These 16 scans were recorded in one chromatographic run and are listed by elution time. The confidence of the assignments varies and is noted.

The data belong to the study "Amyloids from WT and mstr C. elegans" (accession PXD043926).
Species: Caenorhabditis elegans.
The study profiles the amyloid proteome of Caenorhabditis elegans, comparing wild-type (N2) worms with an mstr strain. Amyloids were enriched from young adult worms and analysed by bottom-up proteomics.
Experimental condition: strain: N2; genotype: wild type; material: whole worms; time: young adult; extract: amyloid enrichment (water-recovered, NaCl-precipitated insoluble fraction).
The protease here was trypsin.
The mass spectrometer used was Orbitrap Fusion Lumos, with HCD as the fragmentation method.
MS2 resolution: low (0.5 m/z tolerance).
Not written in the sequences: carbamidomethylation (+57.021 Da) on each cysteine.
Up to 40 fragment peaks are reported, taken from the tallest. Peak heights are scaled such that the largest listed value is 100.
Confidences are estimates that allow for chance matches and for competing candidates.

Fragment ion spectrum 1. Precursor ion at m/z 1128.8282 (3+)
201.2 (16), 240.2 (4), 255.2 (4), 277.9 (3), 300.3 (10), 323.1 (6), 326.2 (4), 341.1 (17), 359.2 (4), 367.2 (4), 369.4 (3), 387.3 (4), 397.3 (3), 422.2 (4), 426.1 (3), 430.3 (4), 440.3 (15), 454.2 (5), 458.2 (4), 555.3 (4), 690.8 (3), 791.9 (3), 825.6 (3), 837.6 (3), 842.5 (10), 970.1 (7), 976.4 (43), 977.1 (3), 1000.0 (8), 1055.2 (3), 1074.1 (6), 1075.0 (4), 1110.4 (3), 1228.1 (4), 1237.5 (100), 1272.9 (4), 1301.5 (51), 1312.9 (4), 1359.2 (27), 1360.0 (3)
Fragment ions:
690.8	y11 2+
791.9	y13 2+
1074.1	y18 2+
1301.5	y24 2+
976.4	y27 3+
1000.0	y28 3+
201.2	b2
300.3	b3
387.3	b4
458.2	b5
555.3	b6
1228.1	y22-H2O 2+
440.3	b5-H2O
359.2	a4
430.3	a5
Proposed sequence: TVVSAPIDGAPGTATCSDTTTPERCSGCCQAR selected as M+1 - 0.85; else something unlisted - 0.15
Modified residues: only the fixed ones
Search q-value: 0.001
Order taken from the database: T1-V2, I7-D8, G9-A14, T15-T19, P22-R32

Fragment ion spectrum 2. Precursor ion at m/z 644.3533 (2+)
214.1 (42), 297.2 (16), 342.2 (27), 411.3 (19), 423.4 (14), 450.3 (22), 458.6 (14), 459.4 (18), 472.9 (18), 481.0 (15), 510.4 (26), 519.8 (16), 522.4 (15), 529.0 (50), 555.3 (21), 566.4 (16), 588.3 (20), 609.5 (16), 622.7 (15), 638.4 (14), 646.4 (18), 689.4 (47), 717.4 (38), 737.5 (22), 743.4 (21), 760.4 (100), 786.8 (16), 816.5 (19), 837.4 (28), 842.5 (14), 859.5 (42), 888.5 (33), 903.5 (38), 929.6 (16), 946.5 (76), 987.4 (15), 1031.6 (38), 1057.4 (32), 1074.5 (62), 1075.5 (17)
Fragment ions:
459.4	y3
588.3	y4
689.4	y5
760.4	y6
859.5	y7
946.5	y8
1074.5	y9
214.1	b2
342.2	b3
743.4	y6-NH3
842.5	y7-NH3
929.6	y8-NH3
411.3	b4-H2O
510.4	b5-H2O
1075.5	y9 M+1
Proposed sequence: NVQSVATELK(carb)R - 0.80; else something unlisted - 0.20

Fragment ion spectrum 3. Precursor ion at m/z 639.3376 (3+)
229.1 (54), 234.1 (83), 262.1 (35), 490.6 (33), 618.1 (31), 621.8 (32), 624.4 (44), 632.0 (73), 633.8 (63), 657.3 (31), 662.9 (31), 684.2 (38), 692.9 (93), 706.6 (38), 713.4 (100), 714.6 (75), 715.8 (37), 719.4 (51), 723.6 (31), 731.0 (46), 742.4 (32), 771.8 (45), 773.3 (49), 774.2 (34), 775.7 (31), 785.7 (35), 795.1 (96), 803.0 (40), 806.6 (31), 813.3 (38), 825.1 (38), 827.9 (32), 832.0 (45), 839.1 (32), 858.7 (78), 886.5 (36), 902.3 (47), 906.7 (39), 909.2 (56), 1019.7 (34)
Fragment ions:
886.5	y7
621.8	y10 2+
827.9	y14 2+
262.1	b2
771.8	b13 2+
234.1	a2
Proposed sequence: NFNIGQDIQPK(carb)KDVTR - 0.55; else NFNIGQDIQPKK(carb)DVTR - 0.30; else something unlisted - 0.15
Localization is not certain.

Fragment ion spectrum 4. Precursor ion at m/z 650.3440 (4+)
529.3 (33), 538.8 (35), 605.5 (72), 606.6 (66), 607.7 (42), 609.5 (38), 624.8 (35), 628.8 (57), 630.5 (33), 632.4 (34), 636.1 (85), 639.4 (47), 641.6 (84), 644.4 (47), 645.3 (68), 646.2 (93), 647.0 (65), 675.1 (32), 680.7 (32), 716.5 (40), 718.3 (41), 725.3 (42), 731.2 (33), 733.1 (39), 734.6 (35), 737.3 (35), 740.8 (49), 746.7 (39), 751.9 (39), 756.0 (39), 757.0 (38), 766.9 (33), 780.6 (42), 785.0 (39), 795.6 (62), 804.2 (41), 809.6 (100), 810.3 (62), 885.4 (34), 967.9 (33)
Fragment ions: no assignments
Proposed sequence: no peptide assigned

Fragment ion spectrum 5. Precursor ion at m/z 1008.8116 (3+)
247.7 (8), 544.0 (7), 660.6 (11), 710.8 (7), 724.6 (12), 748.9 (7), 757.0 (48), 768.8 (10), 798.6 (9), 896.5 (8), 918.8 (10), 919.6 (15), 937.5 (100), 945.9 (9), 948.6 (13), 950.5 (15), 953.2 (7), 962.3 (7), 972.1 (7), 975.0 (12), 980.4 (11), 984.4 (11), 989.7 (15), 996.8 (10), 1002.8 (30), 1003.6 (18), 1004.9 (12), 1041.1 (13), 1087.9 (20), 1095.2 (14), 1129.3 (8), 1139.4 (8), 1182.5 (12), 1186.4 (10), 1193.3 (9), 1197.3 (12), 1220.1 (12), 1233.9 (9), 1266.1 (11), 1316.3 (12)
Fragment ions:
247.7	y3 2+
919.6	y14 2+
1095.2	y17 2+
768.8	y18 3+
937.5	y22 3+
948.6	b8
1186.4	b10
984.4	b16 2+
896.5	b22 3+
950.5	b23 3+
975.0	b16-H2O 2+
1002.8	precursor-H2O 3+
Proposed sequence: VDSYVRDIHTPYEYEVPSTYDRYR selected as M+1 - 0.85; else something unlisted - 0.15
Modified residues: none
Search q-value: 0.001
Order taken from the database: V1-D2, S3-R6, H9-T10, P11-V16, P17-D21

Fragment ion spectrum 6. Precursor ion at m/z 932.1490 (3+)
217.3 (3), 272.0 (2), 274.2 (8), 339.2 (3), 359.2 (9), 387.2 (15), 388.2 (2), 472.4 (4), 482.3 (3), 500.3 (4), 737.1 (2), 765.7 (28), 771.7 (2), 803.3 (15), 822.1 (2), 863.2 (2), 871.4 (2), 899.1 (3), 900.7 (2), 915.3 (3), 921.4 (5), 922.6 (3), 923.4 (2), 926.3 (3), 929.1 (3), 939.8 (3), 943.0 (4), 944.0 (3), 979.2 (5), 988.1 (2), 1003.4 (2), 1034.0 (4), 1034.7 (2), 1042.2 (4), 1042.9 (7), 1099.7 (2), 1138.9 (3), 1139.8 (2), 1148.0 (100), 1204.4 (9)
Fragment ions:
921.4	y9
871.4	y16 2+
915.3	y17 2+
979.2	y19 2+
1099.7	y21 2+
1148.0	y22 2+
274.2	b3
387.2	b4
500.3	b5
1034.0	y20-H2O 2+
482.3	b5-H2O
359.2	a4
472.4	a5
765.7	b15 2+ or y22 3+
1204.4	b24-NH3 2+ or y23 2+
388.2	b4 M+1
Proposed sequence: SEGIIPIQAGSN(deam)KYASQKGMTGFGVPR - 0.55; else SEGIIPIQAGSNKYASQKGMTGFGVPR selected as M+1 - 0.15; else SEGIIPIQ(deam)AGSNKYASQKGMTGFGVPR - 0.10; else SEGIIPIQAGSNKYASQ(deam)KGMTGFGVPR - 0.10
The 1 Da shift has two readings: isotope or deamidation.

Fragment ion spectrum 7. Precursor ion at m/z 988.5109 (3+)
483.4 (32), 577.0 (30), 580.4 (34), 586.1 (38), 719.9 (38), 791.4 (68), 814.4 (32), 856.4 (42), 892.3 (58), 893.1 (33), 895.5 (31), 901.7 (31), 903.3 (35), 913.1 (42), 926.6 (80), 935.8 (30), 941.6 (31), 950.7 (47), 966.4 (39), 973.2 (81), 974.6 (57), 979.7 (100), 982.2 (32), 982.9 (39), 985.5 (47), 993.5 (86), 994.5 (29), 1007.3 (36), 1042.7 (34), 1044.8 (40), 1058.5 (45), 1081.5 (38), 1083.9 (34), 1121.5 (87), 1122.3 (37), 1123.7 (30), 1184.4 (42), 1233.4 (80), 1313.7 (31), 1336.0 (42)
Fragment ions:
791.4	y7
892.3	y8
993.5	y9
1121.5	y10
950.7	y26 3+
1042.7	b10
985.5	b18 2+
577.0	b16 3+ or b11-H2O 2+
814.4	b8 or b15 2+
982.2	precursor-H2O 3+
893.1	y8 M+1
994.5	y9 M+1
1122.3	y10 M+1
Proposed sequence: IAEGKSLDDLKLSQETIQTTGSAIQCR selected as M+1 - 0.90
Modified residues: only the fixed ones
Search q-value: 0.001
Order taken from the database: A2-L10, K11-I17, G21-R27

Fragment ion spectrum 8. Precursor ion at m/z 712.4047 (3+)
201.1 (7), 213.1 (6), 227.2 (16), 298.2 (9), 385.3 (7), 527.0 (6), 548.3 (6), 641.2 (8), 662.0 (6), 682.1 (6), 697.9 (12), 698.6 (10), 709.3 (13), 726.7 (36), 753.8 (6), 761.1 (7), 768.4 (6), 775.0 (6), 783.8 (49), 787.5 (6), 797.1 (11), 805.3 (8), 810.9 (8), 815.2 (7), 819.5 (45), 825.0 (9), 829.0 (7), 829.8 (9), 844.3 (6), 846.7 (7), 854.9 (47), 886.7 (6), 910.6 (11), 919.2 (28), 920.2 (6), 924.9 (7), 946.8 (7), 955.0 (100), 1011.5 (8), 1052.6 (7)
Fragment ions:
548.3	y10 2+
726.7	y14 2+
783.8	y15 2+
819.5	y16 2+
854.9	y17 2+
919.2	y18 2+
955.0	y19 2+
1011.5	y20 2+
227.2	b2
298.2	b3
775.0	y15-H2O 2+
697.9	y13 2+ or b15 2+
810.9	y16-H2O 2+ or y16-NH3 2+
910.6	y8-NH3 or y18-H2O 2+
Proposed sequence: IIAEAAN(deam)GPTTPAADRILLAR - 0.85; else IIAEAANGPTTPAADRILLAR selected as M+1 - 0.05
The 1 Da shift has two readings: isotope or deamidation.
Modified residues: deamidation on N7
Order taken from the database: G8-T11, P12-R21

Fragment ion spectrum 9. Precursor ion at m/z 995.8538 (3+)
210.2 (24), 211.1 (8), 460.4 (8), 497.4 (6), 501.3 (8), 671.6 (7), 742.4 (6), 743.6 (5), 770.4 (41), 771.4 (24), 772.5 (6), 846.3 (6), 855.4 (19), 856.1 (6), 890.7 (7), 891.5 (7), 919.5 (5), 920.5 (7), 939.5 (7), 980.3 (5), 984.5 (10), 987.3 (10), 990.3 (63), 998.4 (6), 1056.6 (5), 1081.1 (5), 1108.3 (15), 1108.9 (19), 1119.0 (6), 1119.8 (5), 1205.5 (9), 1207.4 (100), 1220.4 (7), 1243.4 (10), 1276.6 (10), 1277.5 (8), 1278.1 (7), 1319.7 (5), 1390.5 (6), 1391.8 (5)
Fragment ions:
919.5	y9
990.3	y10
1205.5	y12
1276.6	y13
1108.3	y22 2+
501.3	b5
770.4	b8
855.4	b17 2+
998.4	b20 2+
210.2	b2-H2O
742.4	a8
771.4	b8 M+1
1277.5	y13 M+1
Proposed sequence: ARASDGIVPLQSGTNKLASQAGMTGIGMPR selected as M+1 - 0.85; else something unlisted - 0.15
Modified residues: none
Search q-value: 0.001
Order taken from the database: A1-D5, G6-V8, P9-L17, S19-Q20, G22-R30

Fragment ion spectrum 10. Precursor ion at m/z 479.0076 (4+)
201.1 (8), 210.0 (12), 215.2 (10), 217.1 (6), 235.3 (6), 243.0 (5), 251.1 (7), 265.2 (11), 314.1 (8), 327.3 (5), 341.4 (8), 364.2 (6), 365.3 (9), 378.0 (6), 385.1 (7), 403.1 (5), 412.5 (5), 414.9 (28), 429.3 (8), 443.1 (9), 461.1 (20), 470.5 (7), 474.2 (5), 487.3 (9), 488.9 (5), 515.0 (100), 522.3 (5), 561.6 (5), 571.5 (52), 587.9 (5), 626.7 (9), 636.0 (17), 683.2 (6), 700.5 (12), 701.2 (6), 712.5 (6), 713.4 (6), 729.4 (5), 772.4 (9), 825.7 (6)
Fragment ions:
251.1	y4 2+
729.4	y6
365.3	y6 2+
414.9	y7 2+
515.0	y9 2+
571.5	y10 2+
636.0	y11 2+
700.5	y12 2+
772.4	b7
443.1	b8 2+
712.5	y6-NH3
Proposed sequence: AKN(deam)AQEELAEVVEGLRR - 0.50; else AKNAQ(deam)EELAEVVEGLRR - 0.35; else something unlisted - 0.15
Localization is not certain.

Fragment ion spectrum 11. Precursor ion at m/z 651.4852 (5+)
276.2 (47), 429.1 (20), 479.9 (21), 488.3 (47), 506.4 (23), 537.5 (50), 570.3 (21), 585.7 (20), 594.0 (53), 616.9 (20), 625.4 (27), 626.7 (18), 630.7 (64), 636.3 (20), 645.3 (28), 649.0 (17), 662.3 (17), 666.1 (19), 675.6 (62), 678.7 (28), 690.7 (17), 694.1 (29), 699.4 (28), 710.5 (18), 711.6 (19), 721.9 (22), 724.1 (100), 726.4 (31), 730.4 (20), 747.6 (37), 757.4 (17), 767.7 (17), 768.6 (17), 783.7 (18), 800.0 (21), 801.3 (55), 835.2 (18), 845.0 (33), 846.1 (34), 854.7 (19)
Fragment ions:
276.2	y2
488.3	y4
625.4	y5
479.9	y7 2+
537.5	y8 2+
594.0	y9 2+
675.6	y10 2+
724.1	b12 2+
801.3	b14 2+
Proposed sequence: RVDGSDFEGHCWPGSSEYLDFWHPDTR selected as M+1 - 0.90
Modified residues: only the fixed ones
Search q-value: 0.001
Order taken from the database: R1-W12, P13-G14, S15-E17, F21-W22, P24-D25, T26-R27

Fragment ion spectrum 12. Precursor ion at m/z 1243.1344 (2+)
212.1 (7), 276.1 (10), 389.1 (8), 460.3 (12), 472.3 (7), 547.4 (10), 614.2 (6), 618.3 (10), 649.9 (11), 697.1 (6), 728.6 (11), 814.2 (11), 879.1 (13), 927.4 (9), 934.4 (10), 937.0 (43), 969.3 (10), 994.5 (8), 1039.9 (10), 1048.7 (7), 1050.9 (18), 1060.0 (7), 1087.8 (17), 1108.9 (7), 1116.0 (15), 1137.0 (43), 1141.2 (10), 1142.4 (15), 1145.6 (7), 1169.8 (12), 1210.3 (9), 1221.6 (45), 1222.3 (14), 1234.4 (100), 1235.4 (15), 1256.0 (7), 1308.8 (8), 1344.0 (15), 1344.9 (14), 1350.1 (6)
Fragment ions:
276.1	y2
460.3	y4
547.4	y5
618.3	y6
1344.0	y13
879.1	y17 2+
937.0	y18 2+
1050.9	y20 2+
1137.0	y22 2+
728.6	b7
927.4	b9
1048.7	b21 2+
1169.8	b23 2+
1344.9	y13 M+1
Proposed sequence: LVGDLDDAQVDVERANGVASALEK selected as M+1 - 0.90; else LVGDLDDAQVDVERAN(deam)GVASALEK - 0.05
The 1 Da shift has two readings: isotope or deamidation.
Modified residues: none
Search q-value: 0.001
Order taken from the database: L1-V2, G3-D4, L5-D6, A8-Q9, V10-D11, V12-V18

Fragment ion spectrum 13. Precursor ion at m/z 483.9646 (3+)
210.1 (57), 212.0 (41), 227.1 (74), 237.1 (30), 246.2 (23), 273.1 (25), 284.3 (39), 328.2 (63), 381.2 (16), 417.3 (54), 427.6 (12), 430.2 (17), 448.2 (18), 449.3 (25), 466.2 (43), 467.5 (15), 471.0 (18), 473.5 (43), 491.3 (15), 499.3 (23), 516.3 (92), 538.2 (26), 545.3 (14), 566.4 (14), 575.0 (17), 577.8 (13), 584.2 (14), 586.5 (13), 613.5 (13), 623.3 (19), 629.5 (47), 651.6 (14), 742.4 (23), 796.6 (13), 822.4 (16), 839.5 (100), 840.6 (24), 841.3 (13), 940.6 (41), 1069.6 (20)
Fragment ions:
246.2	y2
417.3	y3
516.3	y4
629.5	y5
742.4	y6
839.5	y7
940.6	y8
471.0	y8 2+
1069.6	y9
584.2	y10 2+
427.6	y11 3+
284.3	b3
381.2	b4
499.3	y4-NH3
575.0	y10-H2O 2+
840.6	y7 M+1
Proposed sequence: GLLPETPLIVK(carb)AR - 0.85; else something unlisted - 0.15
Modified residues: carbamylation on K11
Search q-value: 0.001
Order taken from the database: G1-L2, A12-R13

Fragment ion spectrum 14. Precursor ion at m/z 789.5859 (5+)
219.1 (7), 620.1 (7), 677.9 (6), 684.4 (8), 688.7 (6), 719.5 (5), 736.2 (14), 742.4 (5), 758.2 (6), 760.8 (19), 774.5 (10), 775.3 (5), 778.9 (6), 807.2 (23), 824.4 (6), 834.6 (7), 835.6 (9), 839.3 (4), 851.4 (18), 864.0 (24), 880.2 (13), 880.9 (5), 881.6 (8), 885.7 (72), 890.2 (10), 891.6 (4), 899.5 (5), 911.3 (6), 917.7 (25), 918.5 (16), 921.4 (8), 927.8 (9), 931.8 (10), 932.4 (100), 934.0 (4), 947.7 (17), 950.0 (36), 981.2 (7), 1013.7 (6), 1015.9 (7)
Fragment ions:
620.1	y11 2+
890.2	y15 2+
947.7	y16 2+
1015.9	y17 2+
807.2	y20 3+
1013.7	y26 3+
219.1	b2
719.5	b6
Proposed sequence: FAWSNLWGGREYGLQFHDTYFEPAPEVTEALRR selected as M+1 - 0.90
Modified residues: none
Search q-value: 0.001
Order taken from the database: F1-A2, W3-L6, G8-G13, L14-F16, T19-E22, P23-R33

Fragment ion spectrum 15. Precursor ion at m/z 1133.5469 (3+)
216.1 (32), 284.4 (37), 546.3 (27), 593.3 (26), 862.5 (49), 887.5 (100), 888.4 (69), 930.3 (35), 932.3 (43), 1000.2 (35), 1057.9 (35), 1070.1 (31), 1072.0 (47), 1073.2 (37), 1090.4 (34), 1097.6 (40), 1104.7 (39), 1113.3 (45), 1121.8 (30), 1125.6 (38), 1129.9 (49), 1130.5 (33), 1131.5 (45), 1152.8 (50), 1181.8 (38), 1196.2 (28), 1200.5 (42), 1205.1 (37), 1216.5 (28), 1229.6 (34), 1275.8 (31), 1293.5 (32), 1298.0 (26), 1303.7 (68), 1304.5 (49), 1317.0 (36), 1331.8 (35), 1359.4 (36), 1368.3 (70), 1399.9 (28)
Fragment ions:
887.5	y8
1000.2	y9
1113.3	y10
930.3	y17 2+
1125.6	y20 2+
1181.8	y21 2+
216.1	b2
593.3	b5
888.4	y8 M+1
Proposed sequence: NTTFEAEGGELPYEAMKVSETIIPSQAGWNK selected as M+1 - 0.80; else NTTFEAEGGELPYEAMKVSETIIPSQAGWN(deam)K - 0.10
The 1 Da shift has two readings: isotope or deamidation.

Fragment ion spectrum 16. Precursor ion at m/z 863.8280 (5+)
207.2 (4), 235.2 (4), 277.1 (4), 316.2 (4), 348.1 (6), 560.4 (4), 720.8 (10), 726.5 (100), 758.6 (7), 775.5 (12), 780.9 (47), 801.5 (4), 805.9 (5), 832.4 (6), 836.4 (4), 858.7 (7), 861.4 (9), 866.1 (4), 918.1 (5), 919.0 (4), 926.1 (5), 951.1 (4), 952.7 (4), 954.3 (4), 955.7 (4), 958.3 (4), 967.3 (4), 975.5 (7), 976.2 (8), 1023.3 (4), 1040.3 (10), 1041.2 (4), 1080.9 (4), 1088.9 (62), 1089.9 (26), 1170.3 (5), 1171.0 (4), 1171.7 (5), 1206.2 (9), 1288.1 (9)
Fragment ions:
560.4	y5
832.4	y14 2+
861.4	y15 2+
918.1	y16 2+
975.5	y17 2+
1040.3	y18 2+
1088.9	y19 2+
954.3	b8
758.6	b13 2+
Proposed sequence: FKPTFEFGFVSLDILYAYPEDNGDYELVVRNDKGEAR selected as M+1 - 0.70; else FKPTFEFGFVSLDILYAYPEDN(deam)GDYELVVRNDKGEAR - 0.10; else FKPTFEFGFVSLDILYAYPEDNGDYELVVRN(deam)DKGEAR - 0.05
The 1 Da shift has two readings: isotope or deamidation.